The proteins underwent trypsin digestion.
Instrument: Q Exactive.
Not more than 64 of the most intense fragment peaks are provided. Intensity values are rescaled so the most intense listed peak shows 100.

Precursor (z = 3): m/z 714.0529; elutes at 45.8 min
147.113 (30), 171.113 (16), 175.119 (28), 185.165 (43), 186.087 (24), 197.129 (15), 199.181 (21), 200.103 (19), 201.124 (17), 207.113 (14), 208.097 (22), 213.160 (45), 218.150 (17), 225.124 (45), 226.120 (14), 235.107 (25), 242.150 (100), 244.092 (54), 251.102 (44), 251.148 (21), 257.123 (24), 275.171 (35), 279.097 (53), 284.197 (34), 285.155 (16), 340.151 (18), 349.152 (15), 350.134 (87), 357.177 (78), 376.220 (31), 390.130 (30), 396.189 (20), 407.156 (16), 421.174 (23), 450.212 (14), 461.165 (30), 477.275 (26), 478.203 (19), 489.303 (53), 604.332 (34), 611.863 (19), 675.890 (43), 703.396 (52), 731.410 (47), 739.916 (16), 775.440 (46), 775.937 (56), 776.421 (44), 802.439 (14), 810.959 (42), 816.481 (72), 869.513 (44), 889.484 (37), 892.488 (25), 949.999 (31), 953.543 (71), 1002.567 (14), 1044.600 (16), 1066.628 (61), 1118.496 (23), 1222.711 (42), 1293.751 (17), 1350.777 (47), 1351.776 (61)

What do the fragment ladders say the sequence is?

The precursor has m/z 714.0529 and charge 3+, which gives a neutral mass of 2139.137 Da.

Start at 19.018 (water plus a proton) and follow the y series from the C-terminus:
y1 147.113: +128.095 = K
y2 218.150: +71.037 = A
y3 275.171: +57.021 = G
y4 376.220: +101.049 = T
y5 489.303: +113.083 = L/I
y6 604.332: +115.029 = D
y7 703.396: +99.064 = V
y8 816.481: +113.085 = L/I
y9 953.543: +137.062 = H
y10 1066.628: +113.085 = L/I
y? 1222.711: +156.083 = a gap, perhaps R, or G + V
y? 1293.751: +71.040 = A
y? 1350.777: +57.026 = G
The last y ion falls 789.37 short of MH+, which corresponds to a stretch that the mass alone does not identify

The b-ion series, read from the N-terminus, with a start of 1.007 (one proton):
b2 242.150: +241.143 = a gap, perhaps L/I + Q
b3 357.177: +115.027 = D

From b 357.177, y 1350.777 and the neutral mass: 433.20 = a stretch that the mass alone does not identify

Result: [241.143 Da]D[433.20 Da]GA[156.083 Da]LHLVDLTGAK, incomplete where a mass is shown. L stands for leucine or isoleucine, which have the same mass.

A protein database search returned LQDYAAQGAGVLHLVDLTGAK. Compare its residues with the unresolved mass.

- LQ: calculated 241.143, observed 241.143
- YAAQ: calculated 433.196, observed 433.20
- GV: calculated 156.090, observed 156.083
Its calculated mass is 2139.132 Da, and the precursor gives 2139.137.

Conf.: near certain, 99%
Matched peaks:
147.11,y1
185.17,internal VL-CO
186.09,internal QG
200.10,internal AQ
201.12,y2-NH3
207.11,internal YA-CO
213.16,internal VL
218.15,y2
225.12,b2-NH3
235.11,internal YA
242.15,b2
244.09,internal QD
251.10,internal DY-CO
251.15,internal LH
257.12,internal AQG
275.17,y3
279.10,internal DY
285.16,internal GAGV
340.15,b3-NH3
350.13,internal DYA
357.18,b3
376.22,y4
407.16,internal QDY
421.17,internal DYAA
477.28,y9^2+
489.30,y5
604.33,y6
611.86,y12^2+
675.89,y14^2+
703.40,y7
731.41,y15-NH3^2+
739.92,y15^2+
775.44,y16^2+
775.94,y16^2+ isotope
802.44,y17-NH3^2+
810.96,y17^2+
816.48,y8
892.49,y18^2+
950.00,y19^2+
953.54,y9
1066.63,y10
1222.71,y12
1293.75,y13
1350.78,y14
1351.78,y14 isotope